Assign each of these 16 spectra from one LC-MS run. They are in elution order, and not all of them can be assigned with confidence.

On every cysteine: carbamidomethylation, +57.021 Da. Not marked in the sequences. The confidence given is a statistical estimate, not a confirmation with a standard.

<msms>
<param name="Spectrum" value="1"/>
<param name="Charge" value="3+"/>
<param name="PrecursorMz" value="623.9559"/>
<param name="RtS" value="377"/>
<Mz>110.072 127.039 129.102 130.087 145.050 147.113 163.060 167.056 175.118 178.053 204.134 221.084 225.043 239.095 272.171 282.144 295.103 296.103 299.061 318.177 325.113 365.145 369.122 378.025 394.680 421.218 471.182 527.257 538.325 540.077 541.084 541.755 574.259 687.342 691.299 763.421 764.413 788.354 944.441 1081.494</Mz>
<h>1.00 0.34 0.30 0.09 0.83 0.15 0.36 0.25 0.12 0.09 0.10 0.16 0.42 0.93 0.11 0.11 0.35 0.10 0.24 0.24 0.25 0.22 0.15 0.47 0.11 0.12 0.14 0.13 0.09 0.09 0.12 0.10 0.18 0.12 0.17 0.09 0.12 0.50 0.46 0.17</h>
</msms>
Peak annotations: y1 = 147.113, y2 = 204.134, y4 = 318.177, y8 = 691.299, y9 = 788.354, y9++ = 394.680, b6 = 574.259, b7 = 687.342, b10 = 944.441, b11 = 1081.494, y1-H2O = 129.102, y1-NH3 = 130.087, PGSNN[Deamidated] internal = 471.182, imm. H = 110.072
Sequence: RSGTGDLAADHPGSNN[Deamidated]GGGK selected as M+1
Confidence in the match: medium, 80%
Also possible: RSGTGDLAADHPGSN[Deamidated]NGGGK selected as M+1 (very low, 5%)
Taxon: Chlamydomonas reinhardtii
Measured neutral mass: 1868.846 Da (M+1 peak)

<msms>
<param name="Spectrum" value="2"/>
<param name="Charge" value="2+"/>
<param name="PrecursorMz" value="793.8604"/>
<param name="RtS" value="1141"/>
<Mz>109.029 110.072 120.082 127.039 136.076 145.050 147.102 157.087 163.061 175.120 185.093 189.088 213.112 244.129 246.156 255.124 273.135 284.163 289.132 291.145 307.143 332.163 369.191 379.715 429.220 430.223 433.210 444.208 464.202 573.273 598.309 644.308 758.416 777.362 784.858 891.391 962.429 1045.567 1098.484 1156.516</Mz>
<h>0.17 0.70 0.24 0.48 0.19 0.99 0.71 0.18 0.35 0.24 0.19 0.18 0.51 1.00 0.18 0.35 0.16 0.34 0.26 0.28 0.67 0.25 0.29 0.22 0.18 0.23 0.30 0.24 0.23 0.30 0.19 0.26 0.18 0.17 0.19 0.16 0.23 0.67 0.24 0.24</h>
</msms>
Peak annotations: y2 = 307.143, y3 = 444.208, y9 = 1098.484, b2 = 189.088, y2-H2O = 289.132, b3-H2O = 284.163, parent-NH3++ = 784.858, imm. H = 110.072
Sequence: STLEGHATDVMHCK selected as M+1
Confidence in the match: low, 60%
Also possible: none close
Measured neutral mass: 1585.706 Da (M+1 peak)

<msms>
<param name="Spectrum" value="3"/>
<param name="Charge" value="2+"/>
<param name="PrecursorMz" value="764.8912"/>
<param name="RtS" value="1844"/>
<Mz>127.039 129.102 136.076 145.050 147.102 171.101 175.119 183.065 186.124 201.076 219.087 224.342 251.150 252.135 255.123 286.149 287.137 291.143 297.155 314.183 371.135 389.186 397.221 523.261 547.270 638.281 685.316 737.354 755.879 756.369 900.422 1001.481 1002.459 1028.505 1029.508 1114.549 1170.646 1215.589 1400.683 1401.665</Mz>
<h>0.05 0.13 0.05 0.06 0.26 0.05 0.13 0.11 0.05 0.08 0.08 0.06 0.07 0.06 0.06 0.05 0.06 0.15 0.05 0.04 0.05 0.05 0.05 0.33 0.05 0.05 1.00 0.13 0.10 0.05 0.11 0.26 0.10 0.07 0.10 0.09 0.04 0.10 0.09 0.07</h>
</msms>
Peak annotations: y1 = 175.119, y4 = 523.261, y5 = 638.281, y6 = 737.354, y7 = 900.422, y8 = 1001.481, y9 = 1114.549, y10 = 1215.589, y12 = 1400.683, b2 = 186.124, b3 = 314.183, y2-NH3 = 286.149, b3-NH3 = 297.155, b4-H2O = 397.221, parent-H2O++ = 755.879, parent-NH3++ = 756.369, GQT internal = 287.137, imm. Y = 136.076
Sequence: KGQTLTYVN[Deamidated]GYQR
Confidence in the match: high, 99%
Also possible: none close
Modified residues: deamidation on N9
Taxon: Chlamydomonas reinhardtii
Measured neutral mass: 1527.768 Da

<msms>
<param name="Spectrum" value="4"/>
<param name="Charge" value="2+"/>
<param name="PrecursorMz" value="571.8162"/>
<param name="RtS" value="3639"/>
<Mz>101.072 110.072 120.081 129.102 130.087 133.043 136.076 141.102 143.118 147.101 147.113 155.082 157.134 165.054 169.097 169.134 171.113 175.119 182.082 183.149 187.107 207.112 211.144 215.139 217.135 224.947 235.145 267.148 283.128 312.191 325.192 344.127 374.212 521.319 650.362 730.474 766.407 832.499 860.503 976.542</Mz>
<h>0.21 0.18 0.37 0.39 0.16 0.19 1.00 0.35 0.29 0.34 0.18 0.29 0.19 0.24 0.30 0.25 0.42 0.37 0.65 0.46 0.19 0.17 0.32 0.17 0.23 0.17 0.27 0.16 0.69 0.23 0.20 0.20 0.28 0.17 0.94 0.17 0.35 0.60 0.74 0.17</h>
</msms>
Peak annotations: y1 = 182.082, y2 = 283.128, b2 = 169.097, b5 = 521.319, b6 = 650.362, b7++ = 374.212, b8 = 860.503, a2 = 141.102, a8 = 832.499, PL-CO internal = 183.149, PL internal = 211.144, LT internal = 215.139, PLT internal = 312.191, imm. Y = 136.076
Sequence: APRPVEPLTY
Confidence in the match: high, 99%
Also possible: none close
Modified residues: none
Taxon: Chlamydomonas reinhardtii
Measured neutral mass: 1141.618 Da

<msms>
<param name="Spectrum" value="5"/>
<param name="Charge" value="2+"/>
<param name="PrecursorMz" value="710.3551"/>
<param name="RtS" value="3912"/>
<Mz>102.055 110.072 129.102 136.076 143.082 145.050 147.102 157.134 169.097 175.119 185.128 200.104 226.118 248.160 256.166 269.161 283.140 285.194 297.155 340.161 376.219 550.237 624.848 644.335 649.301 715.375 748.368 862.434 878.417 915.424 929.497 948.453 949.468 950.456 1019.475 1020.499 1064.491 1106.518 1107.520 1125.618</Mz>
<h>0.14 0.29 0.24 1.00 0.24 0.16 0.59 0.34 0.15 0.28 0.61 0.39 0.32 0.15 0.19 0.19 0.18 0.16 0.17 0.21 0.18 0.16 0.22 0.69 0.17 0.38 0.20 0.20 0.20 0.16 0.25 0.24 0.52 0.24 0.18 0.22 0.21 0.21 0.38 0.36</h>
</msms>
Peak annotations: y1 = 175.119, y5 = 550.237, y6 = 649.301, y7 = 748.368, y9 = 948.453, y10 = 1019.475, y11 = 1106.518, b2 = 143.082, b3 = 200.104, imm. E = 102.055, y11 isotope = 1107.520
Sequence: AAGLSAAEVVAGCSR selected as M+1
Confidence in the match: fairly high, 90%
Also possible: none close
Modified residues: only the fixed ones
Taxon: Chlamydomonas reinhardtii
Measured neutral mass: 1418.696 Da (M+1 peak)

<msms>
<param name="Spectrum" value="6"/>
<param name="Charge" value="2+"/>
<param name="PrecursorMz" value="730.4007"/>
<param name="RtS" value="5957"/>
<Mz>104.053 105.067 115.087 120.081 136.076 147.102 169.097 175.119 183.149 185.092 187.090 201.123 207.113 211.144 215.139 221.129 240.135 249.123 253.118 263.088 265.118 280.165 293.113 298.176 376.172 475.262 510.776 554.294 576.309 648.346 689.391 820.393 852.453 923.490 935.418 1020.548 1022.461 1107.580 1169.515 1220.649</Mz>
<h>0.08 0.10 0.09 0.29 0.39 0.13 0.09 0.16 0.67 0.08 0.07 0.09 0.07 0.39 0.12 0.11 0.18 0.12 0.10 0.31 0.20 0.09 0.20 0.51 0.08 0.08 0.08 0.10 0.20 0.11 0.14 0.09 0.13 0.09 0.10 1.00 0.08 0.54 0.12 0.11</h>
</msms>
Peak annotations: y1 = 175.119, y5 = 475.262, y6 = 576.309, y7 = 689.391, y8 = 852.453, y9 = 923.490, y10 = 1020.548, y10++ = 510.776, y11 = 1107.580, y11++ = 554.294, y12 = 1220.649, b3 = 240.135, a2 = 115.087, AP internal = 169.097, PI-CO internal = 183.149, SP internal = 185.092, IS internal = 201.123, PI internal = 211.144, LT internal = 215.139, PIS-H2O internal = 280.165, PIS internal = 298.176, imm. Y = 136.076
Sequence: AAPISPAYLTSAAAR
Confidence in the match: high, 99%
Also possible: none close
Modified residues: none
Measured neutral mass: 1458.787 Da

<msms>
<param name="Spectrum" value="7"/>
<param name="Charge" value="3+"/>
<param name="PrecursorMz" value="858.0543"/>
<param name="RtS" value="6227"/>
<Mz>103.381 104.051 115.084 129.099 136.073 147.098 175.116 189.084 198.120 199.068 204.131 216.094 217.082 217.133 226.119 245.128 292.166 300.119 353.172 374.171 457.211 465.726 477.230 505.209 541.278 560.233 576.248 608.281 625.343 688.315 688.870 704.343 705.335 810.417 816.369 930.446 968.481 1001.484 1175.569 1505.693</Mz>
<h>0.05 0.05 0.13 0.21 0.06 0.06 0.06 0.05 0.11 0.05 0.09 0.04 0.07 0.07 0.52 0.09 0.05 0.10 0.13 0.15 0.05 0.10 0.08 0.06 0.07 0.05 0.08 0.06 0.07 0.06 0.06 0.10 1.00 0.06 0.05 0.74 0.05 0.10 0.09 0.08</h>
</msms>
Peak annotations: y6 = 608.281, y7 = 705.335, y7++ = 353.172, y9 = 930.446, y9++ = 465.726, y10 = 1001.484, y14 = 1505.693, b2 = 217.082, b5 = 560.233, y7-NH3 = 688.315, y8-NH3 = 816.369, y9-NH3++ = 457.211, b3-H2O = 300.119, PF-CO internal = 217.133, PQ internal = 226.119, PF internal = 245.128, YK internal = 292.166, PFE internal = 374.171, PFEM internal = 505.209, PFEMA internal = 576.248, imm. M = 104.051
Sequence: DTTNQDTYKPFEMAPQPGSMTGR
Confidence in the match: fairly high, 90%
Also possible: none close
Modified residues: none
Taxon: Chlamydomonas reinhardtii
Measured neutral mass: 2571.141 Da

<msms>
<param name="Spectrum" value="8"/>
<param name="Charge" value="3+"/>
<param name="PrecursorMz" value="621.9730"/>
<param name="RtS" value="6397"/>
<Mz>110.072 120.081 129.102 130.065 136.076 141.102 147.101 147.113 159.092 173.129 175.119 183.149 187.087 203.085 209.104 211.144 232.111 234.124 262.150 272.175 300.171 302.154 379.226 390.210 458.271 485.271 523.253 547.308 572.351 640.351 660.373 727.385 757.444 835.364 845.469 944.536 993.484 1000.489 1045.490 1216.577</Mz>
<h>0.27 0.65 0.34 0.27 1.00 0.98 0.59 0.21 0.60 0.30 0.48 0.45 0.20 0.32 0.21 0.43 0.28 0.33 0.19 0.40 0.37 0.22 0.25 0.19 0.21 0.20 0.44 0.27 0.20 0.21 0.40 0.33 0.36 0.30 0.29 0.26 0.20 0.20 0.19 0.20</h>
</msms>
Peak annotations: y1 = 175.119, y2 = 262.150, y3 = 390.210, y5 = 640.351, y6 = 727.385, b2 = 300.171, a2 = 272.175, imm. H = 110.072, imm. F = 120.081, imm. W = 159.092
Sequence: IWNFSSGACLSHLQSR selected as M+1
Confidence in the match: fairly high, 90%
Also possible: none close
Modified residues: only the fixed ones
Taxon: Chlamydomonas reinhardtii
Measured neutral mass: 1862.897 Da (M+1 peak)

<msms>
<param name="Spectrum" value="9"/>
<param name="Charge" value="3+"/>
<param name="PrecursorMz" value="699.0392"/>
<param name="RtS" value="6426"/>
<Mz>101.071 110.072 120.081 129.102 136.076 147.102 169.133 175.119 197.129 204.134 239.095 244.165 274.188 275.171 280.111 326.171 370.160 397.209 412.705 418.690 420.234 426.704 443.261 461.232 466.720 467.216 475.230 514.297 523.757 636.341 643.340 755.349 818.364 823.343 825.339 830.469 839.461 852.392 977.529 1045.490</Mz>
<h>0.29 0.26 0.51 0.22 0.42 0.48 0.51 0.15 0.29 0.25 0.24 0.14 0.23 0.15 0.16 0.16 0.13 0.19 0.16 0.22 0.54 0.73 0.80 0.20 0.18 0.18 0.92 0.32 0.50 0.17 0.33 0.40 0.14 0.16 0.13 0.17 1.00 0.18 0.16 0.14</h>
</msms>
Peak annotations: y2 = 204.134, y3 = 275.171, y5 = 443.261, y6 = 514.297, y7 = 643.340, y9 = 839.461, y9++ = 420.234, b7 = 755.349, b8 = 852.392, b8++ = 426.704, b9++ = 475.230, b10++ = 523.757, y1-H2O = 129.102, b9-NH3++ = 466.720, PV-CO internal = 169.133, PV internal = 197.129, PVE internal = 326.171, PVEA internal = 397.209, imm. H = 110.072, imm. F = 120.081
Sequence: LFNHAN[Deamidated]GPPPPIPVEAPAAGK
Confidence in the match: medium, 75%
Also possible: LFN[Deamidated]HANGPPPPIPVEAPAAGK (very low, 15%)
These differ only in where the modification sits.
Taxon: Chlamydomonas reinhardtii
Measured neutral mass: 2094.096 Da

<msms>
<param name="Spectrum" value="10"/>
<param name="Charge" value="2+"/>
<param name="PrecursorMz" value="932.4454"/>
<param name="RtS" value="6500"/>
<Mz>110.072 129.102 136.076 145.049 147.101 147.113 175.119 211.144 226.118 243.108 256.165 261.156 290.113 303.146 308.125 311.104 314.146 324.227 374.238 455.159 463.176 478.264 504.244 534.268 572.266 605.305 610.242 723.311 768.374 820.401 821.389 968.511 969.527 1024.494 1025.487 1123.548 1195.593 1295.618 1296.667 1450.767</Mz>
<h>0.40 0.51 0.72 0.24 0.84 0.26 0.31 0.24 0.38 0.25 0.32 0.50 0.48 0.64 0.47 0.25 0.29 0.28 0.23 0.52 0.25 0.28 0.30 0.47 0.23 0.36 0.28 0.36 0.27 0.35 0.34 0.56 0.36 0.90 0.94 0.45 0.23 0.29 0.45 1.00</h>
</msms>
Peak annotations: y1 = 147.113, y2 = 261.156, y3 = 374.238, y4 = 534.268, y5 = 605.305, y8 = 820.401, y10 = 1024.494, y11 = 1123.548, y13 = 1295.618, b3 = 308.125, b4 = 455.159, y1-H2O = 129.102, y10-NH3++ = 504.244, b3-H2O = 290.113, b8-H2O = 821.389, b10-H2O = 1025.487, YM[Oxidation] internal = 311.104, imm. Y = 136.076
Sequence: GSYM[Oxidation]ITAVGFGSAACINK selected as M+1
Confidence in the match: high, 99%
Also possible: none close
Modified residues: oxidation on M4
Taxon: Chlamydomonas reinhardtii
Measured neutral mass: 1862.876 Da (M+1 peak)

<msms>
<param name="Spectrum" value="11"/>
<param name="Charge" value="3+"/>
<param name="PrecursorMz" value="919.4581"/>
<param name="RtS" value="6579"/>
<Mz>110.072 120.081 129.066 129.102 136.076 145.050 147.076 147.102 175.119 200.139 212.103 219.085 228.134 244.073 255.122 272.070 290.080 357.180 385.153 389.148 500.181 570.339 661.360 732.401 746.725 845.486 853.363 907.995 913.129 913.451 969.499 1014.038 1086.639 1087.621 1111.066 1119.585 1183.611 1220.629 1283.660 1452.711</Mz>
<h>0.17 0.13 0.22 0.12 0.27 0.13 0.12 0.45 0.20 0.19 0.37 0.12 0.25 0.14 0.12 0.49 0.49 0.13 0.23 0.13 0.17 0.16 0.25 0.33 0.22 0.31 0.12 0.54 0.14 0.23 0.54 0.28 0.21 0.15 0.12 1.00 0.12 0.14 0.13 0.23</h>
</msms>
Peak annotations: y1 = 175.119, y7 = 661.360, y8 = 732.401, y9 = 845.486, y11 = 1086.639, y17++ = 907.995, y19++ = 1014.038, y21++ = 1119.585, b2 = 290.080, y21-NH3++ = 1111.066, b2-H2O = 272.070, b3-H2O = 385.153, b4-H2O = 500.181, parent-H2O+++ = 913.129, parent-NH3+++ = 913.451, PN internal = 212.103, CLD internal = 389.148
Sequence: ECLDPNPDKRPTMDQILASAAVASR selected as M+1
Confidence in the match: fairly high, 90%
Also possible: none close
Modified residues: only the fixed ones
Taxon: Chlamydomonas reinhardtii
Measured neutral mass: 2755.352 Da (M+1 peak)

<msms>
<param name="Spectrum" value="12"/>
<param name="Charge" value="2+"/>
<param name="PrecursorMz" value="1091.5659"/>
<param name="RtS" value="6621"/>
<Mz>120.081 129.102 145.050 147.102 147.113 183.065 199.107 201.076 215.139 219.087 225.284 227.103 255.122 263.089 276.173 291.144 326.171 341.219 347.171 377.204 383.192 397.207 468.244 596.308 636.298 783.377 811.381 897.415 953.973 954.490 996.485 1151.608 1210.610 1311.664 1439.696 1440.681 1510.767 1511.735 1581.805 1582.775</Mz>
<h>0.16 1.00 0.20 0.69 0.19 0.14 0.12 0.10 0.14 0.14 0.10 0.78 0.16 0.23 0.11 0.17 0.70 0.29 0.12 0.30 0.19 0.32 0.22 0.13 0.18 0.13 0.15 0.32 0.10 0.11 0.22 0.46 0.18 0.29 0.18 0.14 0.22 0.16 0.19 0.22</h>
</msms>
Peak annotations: y1 = 147.113, y3 = 377.204, y5 = 636.298, y6 = 783.377, y7 = 897.415, y8 = 996.485, y10 = 1210.610, y11 = 1311.664, y12 = 1439.696, y13 = 1510.767, y14 = 1581.805, b2 = 276.173, b17++ = 953.973, y1-H2O = 129.102, b9-H2O = 954.490, PEV internal = 326.171, PEVA internal = 397.207, PEVAA internal = 468.244, PEVAAQ internal = 596.308, imm. F = 120.081
Sequence: FKPEVAAQTTLVNFCVTEK
Confidence in the match: high, 99%
Also possible: none close
Modified residues: only the fixed ones
Measured neutral mass: 2181.117 Da

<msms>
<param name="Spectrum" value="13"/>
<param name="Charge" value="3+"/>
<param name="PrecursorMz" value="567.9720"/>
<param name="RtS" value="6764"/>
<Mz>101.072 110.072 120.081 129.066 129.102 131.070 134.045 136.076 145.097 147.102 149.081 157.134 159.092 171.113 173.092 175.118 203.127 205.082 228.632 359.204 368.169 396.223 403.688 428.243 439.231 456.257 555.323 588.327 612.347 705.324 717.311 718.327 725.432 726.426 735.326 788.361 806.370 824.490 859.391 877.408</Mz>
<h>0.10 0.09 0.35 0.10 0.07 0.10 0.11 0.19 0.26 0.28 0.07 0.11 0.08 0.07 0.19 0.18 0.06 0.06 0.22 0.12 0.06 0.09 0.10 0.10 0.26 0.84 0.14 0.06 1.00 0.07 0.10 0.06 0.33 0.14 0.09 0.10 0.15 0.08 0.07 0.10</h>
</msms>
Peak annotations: y1 = 175.118, y3 = 359.204, y4 = 456.257, y4++ = 228.632, y5 = 555.323, y6 = 612.347, y7 = 725.432, y8 = 824.490, b2 = 173.092, b8 = 735.326, b9 = 806.370, b10 = 877.408, y4-NH3 = 439.231, b8-H2O = 717.311, b9-H2O = 788.361, b10-H2O = 859.391, a2 = 145.097, AV internal = 171.113, imm. F = 120.081
Sequence: TAFSDAAAAAVLGVPPSR selected as M+1
Confidence in the match: high, 99%
Also possible: none close
Modified residues: none
Taxon: Chlamydomonas reinhardtii
Measured neutral mass: 1700.894 Da (M+1 peak)

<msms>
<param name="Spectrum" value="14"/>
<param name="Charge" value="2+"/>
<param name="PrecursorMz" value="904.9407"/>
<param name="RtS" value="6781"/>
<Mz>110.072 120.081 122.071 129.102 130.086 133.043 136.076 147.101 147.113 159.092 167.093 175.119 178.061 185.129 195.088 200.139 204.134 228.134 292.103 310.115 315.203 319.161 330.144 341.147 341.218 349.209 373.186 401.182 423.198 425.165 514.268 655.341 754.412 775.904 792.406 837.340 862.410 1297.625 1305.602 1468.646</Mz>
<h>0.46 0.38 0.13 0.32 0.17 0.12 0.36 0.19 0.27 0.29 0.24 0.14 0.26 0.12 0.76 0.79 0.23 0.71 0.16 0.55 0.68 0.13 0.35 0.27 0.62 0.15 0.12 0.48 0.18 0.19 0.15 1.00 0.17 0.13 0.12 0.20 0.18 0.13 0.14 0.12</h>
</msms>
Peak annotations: y1 = 147.113, y3 = 315.203, y7 = 655.341, y8 = 754.412, b2 = 228.134, b3 = 341.218, y1-H2O = 129.102, y1-NH3 = 130.086, a2 = 200.139, PGAD internal = 341.147, imm. F = 120.081, imm. C(cam) = 133.043, imm. Y = 136.076
Sequence: NLLYCDFQVPGADPAK selected as M+1
Confidence in the match: fairly high, 90%
Also possible: none close
Modified residues: only the fixed ones
Taxon: Chlamydomonas reinhardtii
Measured neutral mass: 1807.867 Da (M+1 peak)

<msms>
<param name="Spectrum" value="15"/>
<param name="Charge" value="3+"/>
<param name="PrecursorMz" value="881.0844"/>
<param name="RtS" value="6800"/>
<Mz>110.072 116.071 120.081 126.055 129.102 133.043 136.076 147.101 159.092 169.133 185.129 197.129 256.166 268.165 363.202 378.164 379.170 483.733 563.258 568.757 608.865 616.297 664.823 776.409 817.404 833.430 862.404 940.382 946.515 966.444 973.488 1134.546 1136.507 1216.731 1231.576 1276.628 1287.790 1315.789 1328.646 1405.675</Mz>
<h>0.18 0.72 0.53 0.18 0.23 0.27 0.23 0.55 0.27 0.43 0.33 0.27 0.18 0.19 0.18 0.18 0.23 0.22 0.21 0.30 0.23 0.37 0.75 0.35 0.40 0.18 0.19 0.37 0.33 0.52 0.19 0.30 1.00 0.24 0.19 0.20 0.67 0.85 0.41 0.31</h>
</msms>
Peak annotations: y8 = 940.382, y10 = 1136.507, y10++ = 568.757, b6 = 776.409, b7 = 833.430, b8 = 946.515, b12 = 1276.628, b13 = 1405.675, y1-H2O = 129.102, imm. F = 120.081, imm. C(cam) = 133.043
Sequence: RPEFFVGLGTGDEVPVCMQSSEAK selected as M+1
Confidence in the match: fairly high, 90%
Also possible: none close
Modified residues: only the fixed ones
Taxon: Chlamydomonas reinhardtii
Measured neutral mass: 2640.231 Da (M+1 peak)

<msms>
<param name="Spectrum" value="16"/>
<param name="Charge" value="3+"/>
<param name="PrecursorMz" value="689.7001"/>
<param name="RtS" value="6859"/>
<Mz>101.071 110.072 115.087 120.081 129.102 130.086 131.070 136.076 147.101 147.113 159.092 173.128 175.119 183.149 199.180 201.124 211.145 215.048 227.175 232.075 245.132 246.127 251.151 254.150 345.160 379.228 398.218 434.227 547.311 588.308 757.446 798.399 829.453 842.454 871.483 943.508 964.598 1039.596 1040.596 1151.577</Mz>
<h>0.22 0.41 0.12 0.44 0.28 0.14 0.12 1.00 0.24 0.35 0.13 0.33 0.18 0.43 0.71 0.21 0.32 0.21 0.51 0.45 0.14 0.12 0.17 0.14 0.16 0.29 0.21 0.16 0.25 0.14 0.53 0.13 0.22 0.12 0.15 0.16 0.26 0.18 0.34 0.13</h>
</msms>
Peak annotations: y1 = 147.113, y9 = 943.508, b2 = 232.075, b3 = 345.160, y1-H2O = 129.102, y1-NH3 = 130.086, imm. Q = 101.071, imm. H = 110.072
Sequence: ACLMVIGQHLTPDEIAGLK selected as M+1
Confidence in the match: fairly high, 90%
Also possible: none close
Modified residues: only the fixed ones
Taxon: Chlamydomonas reinhardtii
Measured neutral mass: 2066.078 Da (M+1 peak)

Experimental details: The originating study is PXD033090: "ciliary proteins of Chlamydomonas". The biological material was derived from Chlamydomonas reinhardtii. The study asks how different transition zone proteins control the protein composition of cilia in Chlamydomonas reinhardtii. Cilia were isolated from wild type and three transition zone mutants (tctn1, cep290, nphp4) and profiled by label-free proteomics. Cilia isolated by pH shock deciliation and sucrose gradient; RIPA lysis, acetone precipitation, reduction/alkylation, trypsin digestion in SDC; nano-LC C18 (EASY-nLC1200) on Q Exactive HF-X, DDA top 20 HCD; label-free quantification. The digestion used trypsin. The technique used to fragment the peptides was HCD.